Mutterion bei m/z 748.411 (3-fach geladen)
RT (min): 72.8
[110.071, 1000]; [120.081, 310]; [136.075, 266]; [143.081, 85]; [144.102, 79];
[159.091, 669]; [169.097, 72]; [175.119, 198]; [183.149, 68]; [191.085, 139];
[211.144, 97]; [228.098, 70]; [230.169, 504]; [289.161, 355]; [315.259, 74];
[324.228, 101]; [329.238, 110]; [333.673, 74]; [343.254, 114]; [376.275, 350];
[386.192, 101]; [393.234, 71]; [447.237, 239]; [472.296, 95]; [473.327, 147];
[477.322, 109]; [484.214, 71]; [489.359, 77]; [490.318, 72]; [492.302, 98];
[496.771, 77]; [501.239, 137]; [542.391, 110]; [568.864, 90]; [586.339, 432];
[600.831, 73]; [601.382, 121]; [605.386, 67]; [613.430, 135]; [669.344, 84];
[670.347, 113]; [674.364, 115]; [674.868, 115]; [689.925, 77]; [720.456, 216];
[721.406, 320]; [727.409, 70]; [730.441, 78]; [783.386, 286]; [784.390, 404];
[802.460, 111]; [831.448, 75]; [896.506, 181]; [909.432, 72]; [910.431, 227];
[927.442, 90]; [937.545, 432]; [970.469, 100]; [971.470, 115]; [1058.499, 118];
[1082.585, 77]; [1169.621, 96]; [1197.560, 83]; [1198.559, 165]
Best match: [TMT6plex]-VYIGSFWSHPLLIPDNR
Posterior probability: 99%
Other possibilities: nothing close
Modifications: a TMT 6/10/11-plex tag on the N-terminus
Calculated mass: 2242.2102 Da
Share of listed intensity explained: 46%
Bond coverage: 11 of 16
Observed mass: 2242.211 Da
Labelled peaks:
* 110.071 = immonium H
* 159.091 = immonium W
* 230.169 = cleaved tag
* 937.545 = y8
* 289.161 = y2
* 120.081 = immonium F
* 136.075 = immonium Y
* 175.119 = y1
* 896.506 = b6
* 501.239 = y4
* 674.868 = y11^2 iso1
* 674.364 = y11^2
* 329.238 = b1
* 324.228 = int. PLL
* 492.302 = b2
* 1169.621 = b8
* 1082.585 = b7
* 484.214 = y4-NH3
* 727.409 = y6
* 605.386 = b3

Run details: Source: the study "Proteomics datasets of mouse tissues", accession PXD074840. Organism(s): Mus musculus. Conditions of this sample: strain: C57BL/6N; sex: male and female mixed in TMT set. For digestion, trypsin was used. Spectra were recorded on Orbitrap Exploris 240 using HCD fragmentation.